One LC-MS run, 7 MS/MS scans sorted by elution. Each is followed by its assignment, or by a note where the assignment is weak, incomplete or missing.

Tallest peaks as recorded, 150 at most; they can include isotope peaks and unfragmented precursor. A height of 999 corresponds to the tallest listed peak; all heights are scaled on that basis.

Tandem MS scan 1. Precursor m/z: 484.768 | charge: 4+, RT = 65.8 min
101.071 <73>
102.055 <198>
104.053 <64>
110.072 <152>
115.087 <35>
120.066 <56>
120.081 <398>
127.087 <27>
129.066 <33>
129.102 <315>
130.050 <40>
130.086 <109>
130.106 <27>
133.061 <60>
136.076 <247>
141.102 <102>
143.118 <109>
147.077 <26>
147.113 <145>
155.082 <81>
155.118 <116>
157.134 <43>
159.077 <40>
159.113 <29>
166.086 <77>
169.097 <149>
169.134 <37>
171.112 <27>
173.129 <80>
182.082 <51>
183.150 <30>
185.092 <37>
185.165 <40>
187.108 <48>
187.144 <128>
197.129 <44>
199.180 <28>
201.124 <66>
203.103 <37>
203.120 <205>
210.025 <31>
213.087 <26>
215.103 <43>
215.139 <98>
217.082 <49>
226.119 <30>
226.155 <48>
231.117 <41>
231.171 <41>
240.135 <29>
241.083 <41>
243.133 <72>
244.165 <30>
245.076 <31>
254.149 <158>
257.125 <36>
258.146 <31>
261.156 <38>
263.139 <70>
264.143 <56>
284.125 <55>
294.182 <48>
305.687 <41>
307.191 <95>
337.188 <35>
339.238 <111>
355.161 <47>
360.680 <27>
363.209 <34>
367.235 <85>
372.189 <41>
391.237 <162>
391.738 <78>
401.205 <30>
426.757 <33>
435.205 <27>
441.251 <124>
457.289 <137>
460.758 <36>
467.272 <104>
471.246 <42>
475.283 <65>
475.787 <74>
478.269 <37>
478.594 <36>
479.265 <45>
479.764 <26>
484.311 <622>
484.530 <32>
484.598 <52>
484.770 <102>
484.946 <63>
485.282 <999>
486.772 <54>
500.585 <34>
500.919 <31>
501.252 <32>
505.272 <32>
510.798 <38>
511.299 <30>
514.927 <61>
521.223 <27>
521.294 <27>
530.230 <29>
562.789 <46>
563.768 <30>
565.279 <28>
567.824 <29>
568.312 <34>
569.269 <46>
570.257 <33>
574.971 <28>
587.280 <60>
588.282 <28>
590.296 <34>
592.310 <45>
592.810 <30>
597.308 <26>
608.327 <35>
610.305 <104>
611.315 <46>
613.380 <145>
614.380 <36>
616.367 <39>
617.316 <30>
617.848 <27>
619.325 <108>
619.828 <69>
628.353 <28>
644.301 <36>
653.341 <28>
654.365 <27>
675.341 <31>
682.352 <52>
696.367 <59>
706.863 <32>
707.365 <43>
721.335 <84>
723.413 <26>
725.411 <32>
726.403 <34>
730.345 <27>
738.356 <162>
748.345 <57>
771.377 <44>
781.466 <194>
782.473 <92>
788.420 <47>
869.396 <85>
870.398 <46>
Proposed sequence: QTAASAGLVDAPAPAPAAARK at M+2
Estimated confidence: 90%
Source protein: Synapsin-2 (SYN2, Q92777); Measured neutral mass: 1935.043 Da (M+2 peak)
Annotated peaks:
a1 101.071
y1-H2O 129.102
y1-NH3 130.086
y1-H2O 13C 130.106
y1 147.113
b2-NH3 213.087
y8(3+) 261.156
b3-NH3 284.125
y6(2+) 307.191
b4-NH3 355.161
b4 372.189
y8(2+) 391.237
y8(2+) 13C 391.738
y9(2+) 426.757
y10(2+) 475.283
y10(2+) 13C 475.787
y11(2+) 510.798
y11(2+) 13C 511.299
y12(2+) 568.312
b7-H2O 569.269
b7-NH3 570.257
b7 587.280
b7 13C 588.282
y6 613.380
y6 13C 614.380
y13(2+) 617.848
b8-H2O 682.352
y8 781.466
y8 13C 782.473

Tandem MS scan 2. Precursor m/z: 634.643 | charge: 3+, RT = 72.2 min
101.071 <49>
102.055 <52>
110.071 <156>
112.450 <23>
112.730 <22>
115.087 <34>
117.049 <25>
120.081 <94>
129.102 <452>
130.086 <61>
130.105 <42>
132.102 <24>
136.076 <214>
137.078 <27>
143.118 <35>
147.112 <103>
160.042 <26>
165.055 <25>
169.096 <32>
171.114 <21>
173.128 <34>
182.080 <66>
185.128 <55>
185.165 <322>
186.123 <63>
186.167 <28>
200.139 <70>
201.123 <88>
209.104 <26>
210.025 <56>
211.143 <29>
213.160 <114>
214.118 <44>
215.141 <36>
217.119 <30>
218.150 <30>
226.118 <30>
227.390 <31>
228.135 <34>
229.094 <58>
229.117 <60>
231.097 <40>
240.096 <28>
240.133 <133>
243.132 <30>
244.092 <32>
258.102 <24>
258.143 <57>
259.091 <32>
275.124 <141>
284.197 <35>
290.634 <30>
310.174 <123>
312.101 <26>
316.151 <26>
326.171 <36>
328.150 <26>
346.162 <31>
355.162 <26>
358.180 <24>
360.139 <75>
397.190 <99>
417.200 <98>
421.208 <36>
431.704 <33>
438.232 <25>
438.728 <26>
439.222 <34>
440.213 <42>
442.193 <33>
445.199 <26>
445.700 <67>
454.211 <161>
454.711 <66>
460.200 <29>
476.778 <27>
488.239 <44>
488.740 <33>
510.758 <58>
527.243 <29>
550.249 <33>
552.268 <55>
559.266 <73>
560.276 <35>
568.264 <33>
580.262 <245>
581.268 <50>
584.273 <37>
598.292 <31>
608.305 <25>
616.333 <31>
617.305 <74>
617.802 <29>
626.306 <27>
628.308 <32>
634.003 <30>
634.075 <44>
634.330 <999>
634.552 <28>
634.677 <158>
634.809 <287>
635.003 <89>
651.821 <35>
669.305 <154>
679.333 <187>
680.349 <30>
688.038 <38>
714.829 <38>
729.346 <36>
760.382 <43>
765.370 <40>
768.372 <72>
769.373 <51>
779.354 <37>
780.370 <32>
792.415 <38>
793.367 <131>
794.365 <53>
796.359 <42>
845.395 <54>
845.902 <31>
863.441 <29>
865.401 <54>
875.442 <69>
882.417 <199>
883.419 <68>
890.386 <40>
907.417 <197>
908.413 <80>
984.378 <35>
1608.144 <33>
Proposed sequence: HHAAYVNNLNVTEEKY
Estimated confidence: 99%
Source protein: Superoxide dismutase [Mn], mitochondrial (SOD2, P04179); Measured neutral mass: 1900.907 Da
Annotated peaks:
imm. E 102.055
imm. H 110.071
imm. Y 136.076
imm. Y 13C 137.078
int VT-CO 173.128
y1 182.080
int VN-CO 186.123
int NL-CO 200.139
int VT 201.123
b4(2+) 209.104
int VN 214.118
int NL 228.135
int NN 229.094
int TE 231.097
int EK-H2O 240.133
int EK 258.143
int EE 259.091
b2 275.124
b5(2+) 290.634
y2 310.174
b3-H2O 328.150
b3 346.162
int TEE 360.139
b7(2+) 397.190
b4 417.200
y3-H2O 421.208
y3 439.222
b8-H2O(2+) 445.199
b8-NH3(2+) 445.700
b8(2+) 454.211
b8(2+) 13C 454.711
b9(2+) 510.758
y4-H2O 550.249
a5 552.268
b10-NH3(2+) 559.266
y4 568.264
b5 580.262
b5 13C 581.268
b11-H2O(2+) 608.305
b11(2+) 617.305
b11(2+) 13C 617.802
y5 669.305
b6 679.333
y6 768.372
y6 13C 769.373
b7 793.367
b7 13C 794.365
y7-NH3 865.401
y7 882.417
y7 13C 883.419
b8-NH3 890.386
b8 907.417
b8 13C 908.413

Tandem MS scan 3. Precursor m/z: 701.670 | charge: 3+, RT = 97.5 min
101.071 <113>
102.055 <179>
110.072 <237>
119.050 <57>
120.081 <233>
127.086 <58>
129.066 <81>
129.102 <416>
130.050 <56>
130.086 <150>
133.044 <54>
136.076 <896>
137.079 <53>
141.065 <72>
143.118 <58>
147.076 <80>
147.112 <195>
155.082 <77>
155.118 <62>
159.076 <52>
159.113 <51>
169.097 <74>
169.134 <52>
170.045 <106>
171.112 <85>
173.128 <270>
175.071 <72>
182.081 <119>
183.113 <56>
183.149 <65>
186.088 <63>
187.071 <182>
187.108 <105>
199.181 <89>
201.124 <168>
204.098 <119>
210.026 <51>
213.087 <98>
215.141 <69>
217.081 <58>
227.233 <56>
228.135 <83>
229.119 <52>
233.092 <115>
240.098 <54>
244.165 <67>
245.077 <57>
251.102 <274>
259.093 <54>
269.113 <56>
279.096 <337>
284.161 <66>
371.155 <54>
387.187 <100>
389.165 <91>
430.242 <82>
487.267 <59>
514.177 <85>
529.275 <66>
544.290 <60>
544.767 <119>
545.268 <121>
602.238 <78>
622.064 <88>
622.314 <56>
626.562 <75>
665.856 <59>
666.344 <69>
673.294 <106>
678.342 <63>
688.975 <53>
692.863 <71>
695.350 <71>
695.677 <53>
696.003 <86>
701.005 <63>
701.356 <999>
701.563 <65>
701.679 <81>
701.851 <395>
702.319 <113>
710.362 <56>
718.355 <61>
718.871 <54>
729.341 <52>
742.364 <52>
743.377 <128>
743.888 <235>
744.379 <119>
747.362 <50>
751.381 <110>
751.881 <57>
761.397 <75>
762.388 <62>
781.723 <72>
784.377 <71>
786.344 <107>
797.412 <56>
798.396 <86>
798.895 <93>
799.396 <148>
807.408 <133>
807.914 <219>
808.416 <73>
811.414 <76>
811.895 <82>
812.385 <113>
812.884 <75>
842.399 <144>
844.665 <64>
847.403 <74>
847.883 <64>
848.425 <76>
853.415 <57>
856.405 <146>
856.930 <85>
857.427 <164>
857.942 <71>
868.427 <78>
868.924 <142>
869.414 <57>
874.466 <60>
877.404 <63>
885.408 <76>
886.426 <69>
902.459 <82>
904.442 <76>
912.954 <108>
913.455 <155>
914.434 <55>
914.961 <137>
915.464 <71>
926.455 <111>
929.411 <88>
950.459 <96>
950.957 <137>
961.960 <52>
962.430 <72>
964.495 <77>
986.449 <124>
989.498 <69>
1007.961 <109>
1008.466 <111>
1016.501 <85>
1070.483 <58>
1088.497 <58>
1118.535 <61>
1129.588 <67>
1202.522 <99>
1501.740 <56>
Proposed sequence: YDLSGRPLNIKEDPDGENA
Estimated confidence: 99%
Source protein: Myelin expression factor 2 (MYEF2, Q9P2K5); Measured neutral mass: 2101.988 Da
Annotated peaks:
imm. E 102.055
imm. Y 136.076
imm. Y 13C 137.079
y2-H2O 186.088
y2-NH3 187.071
y2 204.098
a2 251.102
b2 279.096
y6 602.238
precursor-NH3(3+) 696.003
b13-H2O(2+) 742.364
b13(2+) 751.381
b13(2+) 13C 751.881
y14(2+) 784.377
y16-H2O(2+) 847.403
y16-NH3(2+) 847.883
b15-H2O(2+) 848.425
y16(2+) 856.405
b15(2+) 857.427
b16-NH3(2+) 877.404
b8 902.459
y17-NH3(2+) 904.442
y17(2+) 912.954
y17(2+) 13C 913.455
b17(2+) 950.459
b17(2+) 13C 950.957
y18-NH3(2+) 961.960
b9 1016.501
b10 1129.588
b13 1501.740

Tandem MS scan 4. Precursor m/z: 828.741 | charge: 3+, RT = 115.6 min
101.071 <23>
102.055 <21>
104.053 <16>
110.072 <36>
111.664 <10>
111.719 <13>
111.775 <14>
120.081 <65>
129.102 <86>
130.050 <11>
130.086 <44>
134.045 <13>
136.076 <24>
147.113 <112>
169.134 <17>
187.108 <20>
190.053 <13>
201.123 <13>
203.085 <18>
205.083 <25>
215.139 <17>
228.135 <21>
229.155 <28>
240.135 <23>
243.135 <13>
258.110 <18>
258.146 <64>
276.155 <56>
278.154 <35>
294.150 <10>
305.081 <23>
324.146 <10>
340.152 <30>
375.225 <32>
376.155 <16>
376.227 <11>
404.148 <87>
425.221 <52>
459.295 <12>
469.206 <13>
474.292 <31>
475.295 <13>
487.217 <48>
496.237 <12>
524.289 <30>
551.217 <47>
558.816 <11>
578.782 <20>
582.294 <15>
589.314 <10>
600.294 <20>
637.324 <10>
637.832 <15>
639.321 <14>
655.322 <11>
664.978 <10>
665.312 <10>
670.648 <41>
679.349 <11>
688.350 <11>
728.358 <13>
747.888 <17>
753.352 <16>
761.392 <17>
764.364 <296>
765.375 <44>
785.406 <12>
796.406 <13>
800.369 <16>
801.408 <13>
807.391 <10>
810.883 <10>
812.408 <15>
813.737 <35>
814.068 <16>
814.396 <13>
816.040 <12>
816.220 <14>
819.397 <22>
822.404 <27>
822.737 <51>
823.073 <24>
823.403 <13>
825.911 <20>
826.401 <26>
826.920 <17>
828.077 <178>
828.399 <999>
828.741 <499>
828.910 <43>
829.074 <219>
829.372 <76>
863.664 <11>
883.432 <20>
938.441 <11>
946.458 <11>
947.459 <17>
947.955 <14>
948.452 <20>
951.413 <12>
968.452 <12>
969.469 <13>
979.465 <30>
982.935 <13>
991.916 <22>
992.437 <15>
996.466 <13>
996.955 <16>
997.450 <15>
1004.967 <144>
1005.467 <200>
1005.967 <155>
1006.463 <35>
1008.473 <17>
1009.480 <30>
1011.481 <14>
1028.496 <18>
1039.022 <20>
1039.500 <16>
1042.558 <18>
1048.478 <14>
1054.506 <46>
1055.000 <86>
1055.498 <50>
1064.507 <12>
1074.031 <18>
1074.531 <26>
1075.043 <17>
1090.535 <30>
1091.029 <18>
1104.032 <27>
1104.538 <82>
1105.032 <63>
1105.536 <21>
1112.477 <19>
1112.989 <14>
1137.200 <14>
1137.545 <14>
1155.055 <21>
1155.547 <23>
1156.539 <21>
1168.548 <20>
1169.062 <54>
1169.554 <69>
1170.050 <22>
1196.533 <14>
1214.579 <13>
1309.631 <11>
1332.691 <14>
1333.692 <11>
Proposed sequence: TTNRHRGFGFVTFENEDVVEK at M+2
Estimated confidence: 85%
Next best: none of these 15%
Source protein: RNA-binding protein Musashi homolog 2 (MSI2, Q96DH6); Measured neutral mass: 2483.201 Da (M+2 peak)
Annotated peaks:
imm. E 102.055
imm. H 110.072
imm. F 120.081
y1-H2O 129.102
y1-NH3 130.086
y1 147.113
y2-H2O 258.146
y2 276.155
y3 375.225
y3 13C 376.227
y4 474.292
y4 13C 475.295
b10-H2O(2+) 578.782
y5 589.314
b11(2+) 637.324
b11(2+) 13C 637.832
b12-NH3(2+) 679.349
y12(2+) 728.358
b13(2+) 761.392
precursor-NH3(3+) 822.404
precursor-NH3(3+) 13C 822.737
precursor-NH3(3+) 13C2 823.073
precursor-NH3(3+) 13C3 823.403
b14(2+) 825.911
precursor(3+) 828.077
b16-H2O(2+) 938.441
b16(2+) 947.459
b16(2+) 13C 947.955
b16(2+) 13C2 948.452
b17-NH3(2+) 996.466
b17(2+) 1004.967
b17(2+) 13C 1005.467
b17(2+) 13C2 1005.967
b17(2+) 13C3 1006.463
b18(2+) 1054.506
b18(2+) 13C 1055.000
b18(2+) 13C2 1055.498
y18-H2O(2+) 1074.531
b19(2+) 1104.032
b19(2+) 13C 1104.538
b19(2+) 13C2 1105.032
b19(2+) 13C3 1105.536
b20(2+) 1168.548

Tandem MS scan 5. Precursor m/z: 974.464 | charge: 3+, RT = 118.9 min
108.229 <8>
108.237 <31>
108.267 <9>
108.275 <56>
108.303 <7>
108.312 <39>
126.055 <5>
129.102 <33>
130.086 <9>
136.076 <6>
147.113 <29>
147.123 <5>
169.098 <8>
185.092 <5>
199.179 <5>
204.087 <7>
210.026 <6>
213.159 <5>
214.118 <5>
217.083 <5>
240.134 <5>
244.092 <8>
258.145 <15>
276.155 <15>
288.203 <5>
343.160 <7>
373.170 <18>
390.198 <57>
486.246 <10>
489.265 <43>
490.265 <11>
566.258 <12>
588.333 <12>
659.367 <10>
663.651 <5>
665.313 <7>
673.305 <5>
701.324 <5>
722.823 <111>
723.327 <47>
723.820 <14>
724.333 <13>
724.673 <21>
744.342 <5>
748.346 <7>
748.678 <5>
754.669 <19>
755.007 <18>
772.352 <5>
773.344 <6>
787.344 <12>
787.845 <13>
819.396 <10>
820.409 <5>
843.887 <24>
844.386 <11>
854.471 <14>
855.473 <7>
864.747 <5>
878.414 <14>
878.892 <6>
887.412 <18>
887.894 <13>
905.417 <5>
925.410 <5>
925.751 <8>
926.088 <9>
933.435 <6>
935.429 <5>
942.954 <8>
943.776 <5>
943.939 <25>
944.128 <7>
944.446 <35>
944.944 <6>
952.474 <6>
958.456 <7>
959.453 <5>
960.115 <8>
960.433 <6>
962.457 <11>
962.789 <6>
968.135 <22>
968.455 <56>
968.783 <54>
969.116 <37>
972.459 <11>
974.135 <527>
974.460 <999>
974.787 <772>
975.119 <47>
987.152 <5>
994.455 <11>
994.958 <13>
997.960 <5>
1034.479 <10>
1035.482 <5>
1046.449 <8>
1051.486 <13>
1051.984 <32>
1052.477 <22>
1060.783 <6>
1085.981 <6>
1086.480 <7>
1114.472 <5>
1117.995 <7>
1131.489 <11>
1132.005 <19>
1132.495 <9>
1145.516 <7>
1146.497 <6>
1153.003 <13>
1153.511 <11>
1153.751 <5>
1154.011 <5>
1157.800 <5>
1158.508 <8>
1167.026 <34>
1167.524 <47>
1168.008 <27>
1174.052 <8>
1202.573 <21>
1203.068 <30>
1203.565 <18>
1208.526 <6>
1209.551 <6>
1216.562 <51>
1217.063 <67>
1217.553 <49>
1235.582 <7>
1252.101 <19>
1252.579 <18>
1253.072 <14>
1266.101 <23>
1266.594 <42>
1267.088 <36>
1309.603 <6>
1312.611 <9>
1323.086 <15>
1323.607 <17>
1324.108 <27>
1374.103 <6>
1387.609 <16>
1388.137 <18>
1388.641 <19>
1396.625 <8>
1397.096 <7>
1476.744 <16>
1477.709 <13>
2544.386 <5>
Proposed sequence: unidentified
Measured neutral mass: 2920.370 Da

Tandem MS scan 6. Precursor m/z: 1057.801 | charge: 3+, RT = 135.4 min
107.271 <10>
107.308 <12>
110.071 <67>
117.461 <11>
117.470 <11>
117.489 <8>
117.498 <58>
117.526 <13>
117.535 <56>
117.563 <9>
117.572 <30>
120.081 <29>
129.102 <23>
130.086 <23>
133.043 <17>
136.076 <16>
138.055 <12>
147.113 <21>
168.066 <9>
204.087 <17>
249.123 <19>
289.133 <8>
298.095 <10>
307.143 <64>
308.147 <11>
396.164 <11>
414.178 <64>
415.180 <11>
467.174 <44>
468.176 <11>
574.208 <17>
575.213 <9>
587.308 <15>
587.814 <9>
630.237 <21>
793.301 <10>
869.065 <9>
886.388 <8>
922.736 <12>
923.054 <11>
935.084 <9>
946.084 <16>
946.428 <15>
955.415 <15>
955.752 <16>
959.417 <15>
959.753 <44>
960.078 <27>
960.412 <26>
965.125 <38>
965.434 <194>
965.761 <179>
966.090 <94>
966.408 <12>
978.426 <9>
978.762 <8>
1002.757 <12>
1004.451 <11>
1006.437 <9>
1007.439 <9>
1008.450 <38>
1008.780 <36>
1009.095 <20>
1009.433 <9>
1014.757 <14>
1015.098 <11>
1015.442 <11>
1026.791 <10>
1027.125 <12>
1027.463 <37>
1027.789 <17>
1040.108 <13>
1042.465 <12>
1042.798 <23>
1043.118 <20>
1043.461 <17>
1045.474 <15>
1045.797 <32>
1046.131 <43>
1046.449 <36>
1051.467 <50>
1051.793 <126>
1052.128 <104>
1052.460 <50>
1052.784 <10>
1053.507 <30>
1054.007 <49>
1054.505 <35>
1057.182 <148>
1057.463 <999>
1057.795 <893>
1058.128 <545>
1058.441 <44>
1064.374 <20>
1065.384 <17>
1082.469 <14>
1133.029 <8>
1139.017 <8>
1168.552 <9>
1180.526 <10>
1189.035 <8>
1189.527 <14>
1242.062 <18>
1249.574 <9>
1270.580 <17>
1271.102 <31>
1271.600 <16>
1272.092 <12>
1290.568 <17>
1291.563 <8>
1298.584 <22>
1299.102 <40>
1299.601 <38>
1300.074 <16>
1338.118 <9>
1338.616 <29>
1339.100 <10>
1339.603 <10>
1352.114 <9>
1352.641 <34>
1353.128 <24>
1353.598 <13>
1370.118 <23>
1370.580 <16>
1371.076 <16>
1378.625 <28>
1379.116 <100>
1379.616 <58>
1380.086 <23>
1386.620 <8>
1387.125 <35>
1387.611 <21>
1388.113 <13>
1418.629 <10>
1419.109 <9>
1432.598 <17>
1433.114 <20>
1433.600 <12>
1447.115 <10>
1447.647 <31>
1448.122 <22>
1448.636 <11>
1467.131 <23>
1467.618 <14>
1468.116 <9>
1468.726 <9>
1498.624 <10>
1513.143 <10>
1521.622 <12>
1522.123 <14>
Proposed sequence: FEHC[Carbamidomethyl]NFNDVTTRLREN[Deamidated]ELTYYC[Carbamidomethyl]C[Carbamidomethyl]K at M+1
Estimated confidence: 70%
Next best: FEHC[Carbamidomethyl]NFN[Deamidated]DVTTRLRENELTYYC[Carbamidomethyl]C[Carbamidomethyl]K at M+1 10%; FEHC[Carbamidomethyl]NFNDVTTRLRENELTYYC[Carbamidomethyl]C[Carbamidomethyl]K at M+2 5%
Deamidation and a 13C precursor both add about 1 Da.
Source protein: CD59 glycoprotein (CD59, P13987); Measured neutral mass: 3170.381 Da (M+1 peak)
Annotated peaks (best match):
imm. H 110.071
imm. F 120.081
y1-H2O 129.102
y1-NH3 130.086
imm. C(cam) 133.043
imm. Y 136.076
y1 147.113
a2 249.123
y2-H2O 289.133
int HC[Carbamidomethyl] 298.095
y2 307.143
y2 13C 308.147
b3-H2O 396.164
b3 414.178
b3 13C 415.180
y3 467.174
y3 13C 468.176
b4 574.208
b4 13C 575.213
y4 630.237
y5 793.301
y15(2+) 1004.451
y7 1007.439
y7 13C 1008.450
y16-NH3(2+) 1045.474
precursor-H2O(3+) 1051.467
precursor-NH3(3+) 1051.793
precursor-NH3(3+) 13C 1052.128
precursor-NH3(3+) 13C2 1052.460
y16(2+) 1054.007
y16(2+) 13C 1054.505
precursor(3+) 1057.463
precursor(3+) 13C 1057.795
precursor(3+) 13C2 1058.128
b8 1064.374
b8 13C 1065.384
b17(2+) 1082.469
b18(2+) 1139.017
y18(2+) 1168.552
b19-H2O(2+) 1180.526
b19(2+) 1189.527
y19(2+) 1242.062
b20(2+) 1271.102
b20(2+) 13C 1271.600
b20(2+) 13C2 1272.092
y20-NH3(2+) 1290.568
y20(2+) 1299.102
y20(2+) 13C 1299.601
y21-H2O(2+) 1370.118
y21-NH3(2+) 1370.580
y21-NH3(2+) 13C 1371.076
y21(2+) 1379.116
y21(2+) 13C 1379.616
b22(2+) 1432.598
y22(2+) 1447.647

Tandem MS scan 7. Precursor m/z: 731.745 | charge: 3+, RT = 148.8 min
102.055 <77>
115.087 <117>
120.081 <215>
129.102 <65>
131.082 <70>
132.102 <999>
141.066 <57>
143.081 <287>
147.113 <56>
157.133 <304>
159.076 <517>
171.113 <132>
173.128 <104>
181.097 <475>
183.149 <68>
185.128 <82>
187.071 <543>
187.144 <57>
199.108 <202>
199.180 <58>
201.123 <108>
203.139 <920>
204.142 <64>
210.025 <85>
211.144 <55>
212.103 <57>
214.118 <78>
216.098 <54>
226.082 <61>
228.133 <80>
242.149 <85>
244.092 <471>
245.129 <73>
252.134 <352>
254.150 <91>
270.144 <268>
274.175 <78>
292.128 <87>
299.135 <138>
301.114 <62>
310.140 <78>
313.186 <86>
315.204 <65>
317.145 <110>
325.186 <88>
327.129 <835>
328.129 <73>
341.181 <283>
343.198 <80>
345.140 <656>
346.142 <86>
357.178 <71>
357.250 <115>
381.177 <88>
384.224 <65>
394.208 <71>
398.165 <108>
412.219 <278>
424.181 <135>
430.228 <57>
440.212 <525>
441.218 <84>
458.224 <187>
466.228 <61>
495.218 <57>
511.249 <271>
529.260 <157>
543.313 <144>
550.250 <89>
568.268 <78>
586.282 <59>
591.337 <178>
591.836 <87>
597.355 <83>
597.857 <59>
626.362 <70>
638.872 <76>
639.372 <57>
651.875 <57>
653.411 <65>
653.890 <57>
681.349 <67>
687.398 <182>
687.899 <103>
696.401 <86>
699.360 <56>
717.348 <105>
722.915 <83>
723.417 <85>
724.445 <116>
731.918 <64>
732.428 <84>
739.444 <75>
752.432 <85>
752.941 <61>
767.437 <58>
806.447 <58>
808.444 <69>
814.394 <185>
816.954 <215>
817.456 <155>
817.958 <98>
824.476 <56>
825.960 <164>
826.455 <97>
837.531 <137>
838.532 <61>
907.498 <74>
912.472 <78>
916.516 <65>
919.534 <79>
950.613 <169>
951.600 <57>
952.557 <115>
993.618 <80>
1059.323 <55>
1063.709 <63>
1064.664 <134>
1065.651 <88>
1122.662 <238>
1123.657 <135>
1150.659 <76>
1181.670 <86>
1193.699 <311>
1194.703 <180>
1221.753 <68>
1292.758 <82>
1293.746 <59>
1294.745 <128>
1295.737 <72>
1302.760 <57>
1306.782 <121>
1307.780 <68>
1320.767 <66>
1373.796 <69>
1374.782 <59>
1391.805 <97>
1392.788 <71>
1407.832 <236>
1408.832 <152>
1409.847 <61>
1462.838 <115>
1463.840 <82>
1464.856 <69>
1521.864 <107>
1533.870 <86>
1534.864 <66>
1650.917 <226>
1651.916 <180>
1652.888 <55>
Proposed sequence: DAGTIAGLNVLRIINEPTAAAI
Estimated confidence: 99%
Source protein: Heat shock cognate 71 kDa protein (HSPA8, P11142); Measured neutral mass: 2192.213 Da
Annotated peaks:
imm. E 102.055
int AA-CO 115.087
y1 132.102
int AA 143.081
a2 159.076
int GL 171.113
int PT-H2O 181.097
y2-H2O 185.128
b2 187.071
int PT 199.108
y2 203.139
y2 13C 204.142
int NV 214.118
a3 216.098
b3-H2O 226.082
int LN 228.133
int IAG 242.149
b3 244.092
int PTA-H2O 252.134
int PTA 270.144
y3 274.175
a4 317.145
b4-H2O 327.129
int PTAA 341.181
int AGTI 343.198
b4 345.140
b4 13C 346.142
int INE 357.178
int GLNV 384.224
int PTAAA 412.219
a5 430.228
b5-H2O 440.212
b5-H2O 13C 441.218
b5 458.224
b6-H2O 511.249
b6 529.260
y6 543.313
b7-H2O 568.268
b7 586.282
b12(2+) 591.337
b12(2+) 13C 591.836
b13-H2O(2+) 638.872
b13-H2O(2+) 13C 639.372
b8-H2O 681.349
b8 699.360
b15-H2O(2+) 752.432
b16-H2O(2+) 816.954
b16-H2O(2+) 13C 817.456
b16-H2O(2+) 13C2 817.958
y16-NH3(2+) 824.476
b16(2+) 825.960
b16(2+) 13C 826.455
b10 912.472
y11-H2O 1150.659
b12 1181.670
b13 1294.745
b13 13C 1295.737
b14 1407.832
b14 13C 1408.832
b14 13C2 1409.847
b15 1521.864
b16 1650.917
b16 13C 1651.916

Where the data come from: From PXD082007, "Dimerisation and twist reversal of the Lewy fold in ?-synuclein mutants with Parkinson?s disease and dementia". Material from Homo sapiens was analysed. Experimental condition: material: brain; extract: sarkosyl-insoluble fraction; method: label-free LC-MS/MS, Q Exactive Plus. Proteins were digested with trypsin. Fragmentation method: HCD.